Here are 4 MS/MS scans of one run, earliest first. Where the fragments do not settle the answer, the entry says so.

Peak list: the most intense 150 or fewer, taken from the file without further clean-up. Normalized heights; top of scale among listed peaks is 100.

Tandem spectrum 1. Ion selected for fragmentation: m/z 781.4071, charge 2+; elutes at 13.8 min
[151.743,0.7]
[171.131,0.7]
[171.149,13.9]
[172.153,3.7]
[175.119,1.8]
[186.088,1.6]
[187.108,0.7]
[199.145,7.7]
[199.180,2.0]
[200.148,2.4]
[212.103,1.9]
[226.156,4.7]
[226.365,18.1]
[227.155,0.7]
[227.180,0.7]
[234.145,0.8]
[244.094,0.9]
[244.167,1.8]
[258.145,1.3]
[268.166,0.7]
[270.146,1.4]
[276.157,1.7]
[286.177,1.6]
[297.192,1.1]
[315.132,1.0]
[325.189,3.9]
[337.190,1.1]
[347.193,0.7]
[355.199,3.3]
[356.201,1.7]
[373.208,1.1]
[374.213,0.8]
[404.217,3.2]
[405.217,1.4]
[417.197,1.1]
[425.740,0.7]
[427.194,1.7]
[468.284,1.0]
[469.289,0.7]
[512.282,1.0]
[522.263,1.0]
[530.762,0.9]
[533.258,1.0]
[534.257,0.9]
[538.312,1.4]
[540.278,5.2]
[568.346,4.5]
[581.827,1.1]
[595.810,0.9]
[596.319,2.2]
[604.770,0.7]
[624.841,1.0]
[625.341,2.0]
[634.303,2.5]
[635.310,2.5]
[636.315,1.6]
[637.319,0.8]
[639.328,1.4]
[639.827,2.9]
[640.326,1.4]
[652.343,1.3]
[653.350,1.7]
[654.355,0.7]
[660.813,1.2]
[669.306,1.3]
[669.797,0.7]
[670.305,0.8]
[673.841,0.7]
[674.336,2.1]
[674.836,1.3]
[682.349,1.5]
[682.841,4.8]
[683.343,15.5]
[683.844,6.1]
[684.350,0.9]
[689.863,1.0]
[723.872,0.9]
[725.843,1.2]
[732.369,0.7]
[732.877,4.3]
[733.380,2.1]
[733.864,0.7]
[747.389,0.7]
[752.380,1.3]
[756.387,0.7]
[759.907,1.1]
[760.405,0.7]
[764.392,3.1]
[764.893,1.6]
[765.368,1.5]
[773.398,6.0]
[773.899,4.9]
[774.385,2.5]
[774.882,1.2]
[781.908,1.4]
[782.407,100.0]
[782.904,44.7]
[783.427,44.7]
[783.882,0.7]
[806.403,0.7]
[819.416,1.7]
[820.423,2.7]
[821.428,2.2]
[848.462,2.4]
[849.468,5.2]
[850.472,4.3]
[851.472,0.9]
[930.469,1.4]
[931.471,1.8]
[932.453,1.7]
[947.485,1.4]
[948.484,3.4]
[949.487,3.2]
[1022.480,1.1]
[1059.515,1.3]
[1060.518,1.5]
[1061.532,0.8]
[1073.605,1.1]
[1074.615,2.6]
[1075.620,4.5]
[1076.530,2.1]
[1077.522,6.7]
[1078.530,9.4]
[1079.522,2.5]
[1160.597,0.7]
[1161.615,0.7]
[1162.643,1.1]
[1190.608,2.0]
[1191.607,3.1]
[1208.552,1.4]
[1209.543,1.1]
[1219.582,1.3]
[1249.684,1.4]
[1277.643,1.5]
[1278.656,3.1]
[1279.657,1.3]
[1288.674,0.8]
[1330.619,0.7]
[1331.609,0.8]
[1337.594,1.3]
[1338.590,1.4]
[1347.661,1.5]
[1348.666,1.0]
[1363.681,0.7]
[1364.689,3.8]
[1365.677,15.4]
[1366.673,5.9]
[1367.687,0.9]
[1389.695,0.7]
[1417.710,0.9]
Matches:
  VVSSIEQK[Carbamidomethyl]TEGAEK 75%
Fragment matches: 276.157 y(2), 347.193 y(3), 404.217 y(4), 533.258 y(5), 634.303 y(6), 819.416 y(7), 947.485 y(8), 1076.530 y(9), 1363.681 y(12), 682.349 y(12)++, 199.145 b(2), 286.177 b(3), 373.208 b(4), 258.145 y(2)-H2O, 930.469 y(8)-NH3, 1059.515 y(9)-NH3, 268.166 b(3)-H2O, 355.199 b(4)-H2O, 468.284 b(5)-H2O, 171.149 a(2), 172.153 a(2) M+1, 200.148 b(2) M+1, 356.201 b(4)-H2O M+1, 405.217 y(4) M+1, 1060.518 y(9)-NH3 M+1

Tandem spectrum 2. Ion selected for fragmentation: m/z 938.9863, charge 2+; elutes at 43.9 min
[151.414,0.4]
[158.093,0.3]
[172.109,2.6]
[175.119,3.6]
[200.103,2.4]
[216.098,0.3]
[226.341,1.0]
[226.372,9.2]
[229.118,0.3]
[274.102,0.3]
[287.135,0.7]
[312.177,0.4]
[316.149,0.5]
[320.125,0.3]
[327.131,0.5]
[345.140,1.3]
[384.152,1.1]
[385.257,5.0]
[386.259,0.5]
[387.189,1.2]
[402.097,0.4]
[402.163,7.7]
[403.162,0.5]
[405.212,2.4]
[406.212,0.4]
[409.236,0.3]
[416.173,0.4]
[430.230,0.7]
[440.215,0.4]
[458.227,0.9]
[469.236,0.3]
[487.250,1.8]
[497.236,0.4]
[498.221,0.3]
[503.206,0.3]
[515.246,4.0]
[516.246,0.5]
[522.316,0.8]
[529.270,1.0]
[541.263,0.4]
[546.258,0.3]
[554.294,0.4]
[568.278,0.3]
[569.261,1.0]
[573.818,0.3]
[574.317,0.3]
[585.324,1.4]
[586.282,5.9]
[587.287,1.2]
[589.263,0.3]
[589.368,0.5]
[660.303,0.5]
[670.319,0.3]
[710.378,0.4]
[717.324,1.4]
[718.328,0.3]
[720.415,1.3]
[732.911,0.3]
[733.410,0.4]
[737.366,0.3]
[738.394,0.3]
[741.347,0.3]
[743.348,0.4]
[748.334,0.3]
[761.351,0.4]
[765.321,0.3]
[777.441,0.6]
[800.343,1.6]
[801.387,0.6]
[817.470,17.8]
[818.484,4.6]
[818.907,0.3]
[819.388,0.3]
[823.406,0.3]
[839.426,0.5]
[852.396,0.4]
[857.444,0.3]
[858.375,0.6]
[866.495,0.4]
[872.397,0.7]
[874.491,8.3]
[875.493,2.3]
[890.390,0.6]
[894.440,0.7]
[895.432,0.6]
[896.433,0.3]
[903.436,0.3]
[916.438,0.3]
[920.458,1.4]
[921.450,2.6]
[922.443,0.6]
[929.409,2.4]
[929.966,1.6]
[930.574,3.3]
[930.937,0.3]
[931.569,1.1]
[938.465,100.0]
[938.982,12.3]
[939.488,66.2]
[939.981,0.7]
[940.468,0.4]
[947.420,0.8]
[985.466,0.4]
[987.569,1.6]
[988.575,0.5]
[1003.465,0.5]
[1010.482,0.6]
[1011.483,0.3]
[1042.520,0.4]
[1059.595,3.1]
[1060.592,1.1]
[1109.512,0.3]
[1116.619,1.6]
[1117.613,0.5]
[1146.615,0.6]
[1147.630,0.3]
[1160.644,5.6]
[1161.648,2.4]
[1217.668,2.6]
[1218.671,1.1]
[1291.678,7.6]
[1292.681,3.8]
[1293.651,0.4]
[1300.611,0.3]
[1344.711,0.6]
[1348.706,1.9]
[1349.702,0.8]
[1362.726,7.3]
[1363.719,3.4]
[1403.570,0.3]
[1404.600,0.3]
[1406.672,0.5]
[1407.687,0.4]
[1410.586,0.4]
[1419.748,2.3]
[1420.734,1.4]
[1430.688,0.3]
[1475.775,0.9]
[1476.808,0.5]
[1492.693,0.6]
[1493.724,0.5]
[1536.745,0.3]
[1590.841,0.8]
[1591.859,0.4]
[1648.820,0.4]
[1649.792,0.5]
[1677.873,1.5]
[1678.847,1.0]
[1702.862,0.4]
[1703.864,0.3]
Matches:
  [Carbamidomethyl]-AASDIAMTELPPTHPIR 55%
Fragment matches: 175.119 y(1), 385.257 y(3), 522.316 y(4), 720.415 y(6), 817.470 y(7), 1059.595 y(9), 1160.644 y(10), 1291.678 y(11), 1362.726 y(12), 1590.841 y(14), 1677.873 y(15), 839.426 y(15)++, 200.103 b(2), 287.135 b(3), 402.163 b(4), 515.246 b(5), 586.282 b(6), 717.324 b(7), 947.420 b(9), 1492.693 b(14), 1702.862 b(16), 158.093 y(1)-NH3, 1344.711 y(12)-H2O, 384.152 b(4)-H2O, 497.236 b(5)-H2O, 568.278 b(6)-H2O, 929.409 b(9)-H2O, 172.109 a(2), 487.250 a(5), 929.966 prec-H2O++, 938.982 prec++, 229.118 internal-DI, 274.102 internal-ASD, 316.149 internal-SDI, 387.189 internal-ASDI, 386.259 y(3) M+1, 403.162 b(4) M+1, 516.246 b(5) M+1, 587.287 b(6) M+1, 718.328 b(7) M+1, 1060.592 y(9) M+1, 1161.648 y(10) M+1, 1292.681 y(11) M+1, 1363.719 y(12) M+1, 1703.864 b(16) M+1

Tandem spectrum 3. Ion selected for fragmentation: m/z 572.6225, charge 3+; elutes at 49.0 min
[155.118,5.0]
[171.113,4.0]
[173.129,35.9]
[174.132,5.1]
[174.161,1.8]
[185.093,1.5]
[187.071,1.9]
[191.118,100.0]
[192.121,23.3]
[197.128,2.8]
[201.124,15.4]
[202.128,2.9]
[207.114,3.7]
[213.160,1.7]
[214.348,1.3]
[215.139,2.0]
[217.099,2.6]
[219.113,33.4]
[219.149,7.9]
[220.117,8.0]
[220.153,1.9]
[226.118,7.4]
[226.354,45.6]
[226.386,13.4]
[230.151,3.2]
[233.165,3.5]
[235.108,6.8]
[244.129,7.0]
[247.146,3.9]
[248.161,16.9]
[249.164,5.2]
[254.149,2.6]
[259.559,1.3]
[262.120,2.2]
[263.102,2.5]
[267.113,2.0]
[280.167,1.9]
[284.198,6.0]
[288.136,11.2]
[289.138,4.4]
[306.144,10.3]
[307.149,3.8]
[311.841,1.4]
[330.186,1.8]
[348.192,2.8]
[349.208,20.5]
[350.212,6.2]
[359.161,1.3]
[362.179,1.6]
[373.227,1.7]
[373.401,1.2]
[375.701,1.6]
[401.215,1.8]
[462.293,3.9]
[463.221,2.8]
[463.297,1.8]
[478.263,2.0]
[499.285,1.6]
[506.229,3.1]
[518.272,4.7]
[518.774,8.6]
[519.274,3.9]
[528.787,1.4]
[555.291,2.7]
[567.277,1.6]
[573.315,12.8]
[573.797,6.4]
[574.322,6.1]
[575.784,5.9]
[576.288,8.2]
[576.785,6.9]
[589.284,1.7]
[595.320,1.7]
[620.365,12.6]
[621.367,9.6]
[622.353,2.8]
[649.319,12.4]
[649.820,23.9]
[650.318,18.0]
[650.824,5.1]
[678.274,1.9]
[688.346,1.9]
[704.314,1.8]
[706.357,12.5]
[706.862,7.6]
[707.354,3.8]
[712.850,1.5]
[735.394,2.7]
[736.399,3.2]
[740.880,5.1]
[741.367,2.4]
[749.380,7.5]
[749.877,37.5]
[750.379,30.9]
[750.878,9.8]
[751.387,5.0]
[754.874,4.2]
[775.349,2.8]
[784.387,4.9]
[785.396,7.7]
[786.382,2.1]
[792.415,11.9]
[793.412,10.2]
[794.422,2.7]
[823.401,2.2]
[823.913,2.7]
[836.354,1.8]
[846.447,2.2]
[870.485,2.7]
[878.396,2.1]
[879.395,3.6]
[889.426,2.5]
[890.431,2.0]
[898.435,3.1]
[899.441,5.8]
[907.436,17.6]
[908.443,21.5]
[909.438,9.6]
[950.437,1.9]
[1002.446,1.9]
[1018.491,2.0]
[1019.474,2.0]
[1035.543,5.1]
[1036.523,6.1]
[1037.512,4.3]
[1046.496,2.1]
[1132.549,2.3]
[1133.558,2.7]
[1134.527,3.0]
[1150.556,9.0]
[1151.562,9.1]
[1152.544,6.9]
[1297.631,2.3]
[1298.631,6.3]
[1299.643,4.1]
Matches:
  AFSLFDKDGDGTITTK 99%
Molecular formula: C76H118N18O27
Mass error: +2.5 ppm
Intensity explained: 52%
Bond coverage: 12 of 15
Species: Homo sapiens
Peptide ends: one end was not made by the enzyme
Fragment matches: 248.161 y(2), 349.208 y(3), 462.293 y(4), 620.365 y(6), 735.394 y(7), 792.415 y(8), 907.436 y(9), 1035.543 y(10), 518.272 y(10)++, 1150.556 y(11), 575.784 y(11)++, 1297.631 y(12), 649.319 y(12)++, 749.380 y(14)++, 219.113 b(2), 306.144 b(3), 230.151 y(2)-H2O, 889.426 y(9)-H2O, 1018.491 y(10)-NH3, 1132.549 y(11)-H2O, 567.277 y(11)-NH3++, 288.136 b(3)-H2O, 401.215 b(4)-H2O, 191.118 a(2), 173.129 internal-SL-CO, 197.128 internal-TI-H2O, 201.124 internal-SL, 207.114 internal-FS-CO, 215.139 internal-TI, 217.099 internal-FS-H2O, 235.108 internal-FS, 244.129 internal-DK, 263.102 internal-FD, 348.192 internal-FSL, 463.221 internal-SLFD, 506.229 internal-FDKD, 174.132 internal-SL-CO M+1, 192.121 a(2) M+1, 202.128 internal-SL M+1, 220.117 b(2) M+1, 249.164 y(2) M+1, 289.138 b(3)-H2O M+1, 307.149 b(3) M+1, 350.212 y(3) M+1, 463.297 y(4) M+1, 576.288 y(11)++ M+1, 576.785 y(11)++ M+2, 621.367 y(6) M+1, 793.412 y(8) M+1, 794.422 y(8) M+2, 890.431 y(9)-H2O M+1, 1133.558 y(11)-H2O M+1, 1151.562 y(11) M+1

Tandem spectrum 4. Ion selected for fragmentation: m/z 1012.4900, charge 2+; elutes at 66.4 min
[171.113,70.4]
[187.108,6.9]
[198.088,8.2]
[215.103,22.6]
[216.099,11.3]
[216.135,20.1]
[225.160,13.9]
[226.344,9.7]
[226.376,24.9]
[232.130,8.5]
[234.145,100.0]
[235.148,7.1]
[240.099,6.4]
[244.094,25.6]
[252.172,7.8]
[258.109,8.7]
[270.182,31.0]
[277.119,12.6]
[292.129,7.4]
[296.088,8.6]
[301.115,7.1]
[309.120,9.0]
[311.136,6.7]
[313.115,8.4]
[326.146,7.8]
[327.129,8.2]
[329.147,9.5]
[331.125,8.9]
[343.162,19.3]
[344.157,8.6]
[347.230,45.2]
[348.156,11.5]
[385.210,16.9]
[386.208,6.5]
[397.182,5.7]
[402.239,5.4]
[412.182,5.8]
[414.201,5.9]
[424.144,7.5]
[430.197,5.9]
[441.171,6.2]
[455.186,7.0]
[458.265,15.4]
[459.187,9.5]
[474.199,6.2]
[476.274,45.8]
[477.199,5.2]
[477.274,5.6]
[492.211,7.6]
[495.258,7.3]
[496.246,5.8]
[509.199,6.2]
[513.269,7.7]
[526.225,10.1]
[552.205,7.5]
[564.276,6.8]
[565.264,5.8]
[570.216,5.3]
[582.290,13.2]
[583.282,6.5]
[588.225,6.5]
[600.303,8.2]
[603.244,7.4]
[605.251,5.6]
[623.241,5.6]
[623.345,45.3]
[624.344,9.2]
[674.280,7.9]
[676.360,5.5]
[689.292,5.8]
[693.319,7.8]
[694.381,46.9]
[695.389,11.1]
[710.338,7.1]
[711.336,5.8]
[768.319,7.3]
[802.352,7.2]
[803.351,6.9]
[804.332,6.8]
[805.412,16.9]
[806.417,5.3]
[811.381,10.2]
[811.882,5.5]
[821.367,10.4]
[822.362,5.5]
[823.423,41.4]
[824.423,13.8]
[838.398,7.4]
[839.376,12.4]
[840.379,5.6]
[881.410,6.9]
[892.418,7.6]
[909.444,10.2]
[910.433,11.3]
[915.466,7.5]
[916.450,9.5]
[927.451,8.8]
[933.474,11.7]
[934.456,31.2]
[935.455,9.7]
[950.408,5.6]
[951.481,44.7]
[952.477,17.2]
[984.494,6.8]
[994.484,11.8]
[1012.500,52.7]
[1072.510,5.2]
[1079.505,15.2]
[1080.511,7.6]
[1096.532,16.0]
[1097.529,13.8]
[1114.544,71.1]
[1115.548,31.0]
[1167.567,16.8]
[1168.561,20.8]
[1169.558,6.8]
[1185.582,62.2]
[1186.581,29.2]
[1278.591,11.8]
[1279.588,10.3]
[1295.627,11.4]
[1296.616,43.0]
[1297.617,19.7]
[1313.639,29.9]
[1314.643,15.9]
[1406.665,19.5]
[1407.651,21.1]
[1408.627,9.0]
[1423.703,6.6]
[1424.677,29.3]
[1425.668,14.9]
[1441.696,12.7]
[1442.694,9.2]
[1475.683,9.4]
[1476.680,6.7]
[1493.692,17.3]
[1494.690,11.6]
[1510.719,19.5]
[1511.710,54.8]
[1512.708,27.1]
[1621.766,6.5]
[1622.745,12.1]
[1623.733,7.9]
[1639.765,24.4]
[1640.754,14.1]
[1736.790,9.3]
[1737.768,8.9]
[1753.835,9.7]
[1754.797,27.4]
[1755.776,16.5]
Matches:
  GIVDQSQ[Ammonia-loss]QAYQEAFEISK 70%
Fragment matches: 234.145 y(2), 347.230 y(3), 476.274 y(4), 623.345 y(5), 694.381 y(6), 823.423 y(7), 951.481 y(8), 1114.544 y(9), 1185.582 y(10), 1313.639 y(11), 1424.677 y(12), 1511.710 y(13), 1639.765 y(14), 1754.797 y(15), 171.113 b(2), 270.182 b(3), 385.210 b(4), 513.269 b(5), 600.303 b(6), 910.433 b(9), 216.135 y(2)-H2O, 458.265 y(4)-H2O, 805.412 y(7)-H2O, 933.474 y(8)-H2O, 934.456 y(8)-NH3, 1096.532 y(9)-H2O, 1167.567 y(10)-H2O, 1168.561 y(10)-NH3, 1295.627 y(11)-H2O, 1296.616 y(11)-NH3, 1406.665 y(12)-H2O, 1407.651 y(12)-NH3, 1493.692 y(13)-H2O, 1621.766 y(14)-H2O, 1622.745 y(14)-NH3, 811.381 y(14)-H2O++, 1736.790 y(15)-H2O, 1737.768 y(15)-NH3, 252.172 b(3)-H2O, 495.258 b(5)-H2O, 496.246 b(5)-NH3, 582.290 b(6)-H2O, 583.282 b(6)-NH3, 693.319 b(7)-H2O, 892.418 b(9)-H2O, 187.108 internal-VD-CO, 198.088 internal-QS-H2O, 215.103 internal-VD, 216.099 internal-QS, 240.099 internal-Q[Ammonia-loss]Q, 244.094 internal-DQ, 258.109 internal-QE, 277.119 internal-FE, 292.129 internal-YQ, 309.120 internal-QSQ[Ammonia-loss]-H2O, 311.136 internal-Q[Ammonia-loss]QA, 313.115 internal-DQS-H2O, 327.129 internal-QSQ[Ammonia-loss], 329.147 internal-QEA, 331.125 internal-DQS, 343.162 internal-VDQ, 348.156 internal-EAF, 430.197 internal-VDQS, 474.199 internal-Q[Ammonia-loss]QAY, 477.199 internal-EAFE, 492.211 internal-AYQE, 235.148 y(2) M+1, 477.274 y(4) M+1, 624.344 y(5) M+1, 695.389 y(6) M+1, 806.417 y(7)-H2O M+1, 811.882 y(14)-H2O++ M+1, 824.423 y(7) M+1, 935.455 y(8)-NH3 M+1, 952.477 y(8) M+1, 1097.529 y(9)-H2O M+1, 1115.548 y(9) M+1, 1169.558 y(10)-NH3 M+1, 1186.581 y(10) M+1, 1297.617 y(11)-NH3 M+1, 1314.643 y(11) M+1, 1425.668 y(12) M+1, 1494.690 y(13)-H2O M+1, 1512.708 y(13) M+1

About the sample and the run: The biological material was derived from Homo sapiens. The study tests whether a molecular glue-based PROTAC (CV2a), linking a 14-3-3/ERα stabilizer to a VHL ligand, stabilizes the 14-3-3/ERα complex in cells. MCF7 cells were treated with vehicle (DMSO) or 10 µM CV2a for 6 or 24 h, and endogenous 14-3-3 was immunoprecipitated and its interactors were profiled by label-free LC-MS/MS. Pan-14-3-3 antibody immunoprecipitation from 1 mg lysate on protein A/G magnetic beads, on-bead trypsin digestion, C18 desalting; nanoLC C18 50 cm, 68 min gradient, Orbitrap Exploris 480, DDA HCD positive mode. Sample details: strain: MCF7; material: cells; extract: pan-14-3-3 immunoprecipitation. The digesting enzyme was trypsin. Fragmentation: HCD; instrument: Orbitrap Exploris 480.